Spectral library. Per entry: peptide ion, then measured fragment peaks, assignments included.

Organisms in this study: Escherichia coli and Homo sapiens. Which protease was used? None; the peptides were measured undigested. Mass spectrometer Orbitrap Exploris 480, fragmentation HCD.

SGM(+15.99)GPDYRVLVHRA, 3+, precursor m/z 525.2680
110.0715  7 Imm-H
117.0657  6 a2
120.0808  7
124.0391  5
129.1023  17
136.0758  13 Imm-Y
141.0661  4
145.0607  9 b2
205.0637  5 internal GM(+15.99)
228.0974  4 b3-CH4SO
233.1648  7
292.0957  6 b3
295.1654  6
369.7151  4
383.2151  5 y3
446.2563  10
455.9184  15
460.2528  5
469.2587  4
471.7867  4
482.2823  7 y4
497.1993  7 b6-CH4SO
498.2745  4
498.7889  4 y8-NH3^2
503.9349  16 parent-CH4SO^3
507.3040  69 y8^2
564.8191  5 y9^2
595.3654  6 y5
606.0270  4
606.3420  8
613.3442  23 y10^2
633.3438  7 y11-NH3^2
641.8542  100 y11^2
646.8466  7
683.3743  11 y12-CH4SO^2
711.8842  6 y13-CH4SO^2
715.3688  13 y12^2
743.8820  6 y13^2
756.4365  7
789.3844  12
Reliability: very high, 99%

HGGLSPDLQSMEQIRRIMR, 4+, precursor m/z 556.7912
110.0714  91 Imm-H
120.0809  40
129.1024  100
132.1021  23
136.0759  29
143.1178  11
157.1335  11
159.0923  14
167.0197  20
173.1285  13 internal LS-CO
187.1443  28
195.0886  16 b2
201.1233  17 internal LS
213.0873  13 internal PD
215.1393  10
219.1337  13
290.1319  12
403.1750  11
434.2139  14 b5-H2O
452.2252  26 b5
507.3006  12
520.9542  14 y12^3
552.5374  12 parent-NH3^4
591.6495  16 y14^3
616.8452  14 y9^2
620.9928  14
651.8453  18 y10-NH3^2
660.3571  47 y10^2
664.3048  46 b7
696.3643  12 y18^3
696.7100  11
707.3641  10
710.4987  13
715.8748  20 y11-NH3^2
724.3851  31 y11^2
777.3939  12 b8
780.9268  15 y12^2
838.4444  11 y13^2
886.9689  26 y14^2
930.4860  11 y15^2
Reliability: very high, 99%